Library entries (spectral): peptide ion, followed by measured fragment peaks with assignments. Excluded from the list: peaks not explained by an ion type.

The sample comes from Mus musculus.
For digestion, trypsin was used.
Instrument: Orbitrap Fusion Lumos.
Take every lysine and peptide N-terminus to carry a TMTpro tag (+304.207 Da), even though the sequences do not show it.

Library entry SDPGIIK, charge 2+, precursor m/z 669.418
268.17: I = 52 <internal PGI>
305.21: I = 245 <cleaved tag>
392.25: I = 132 <b1>
451.32: I = 724 <y1>
507.27: I = 1000 <b2>
564.40: I = 236 <y2>
661.35: I = 98 <b4>
734.51: I = 50 <y4>
746.44: I = 96 <a5>
774.43: I = 221 <b5>
831.56: I = 850 <y5>
887.51: I = 168 <b6>
946.59: I = 57 <y6>
Confidence: 99%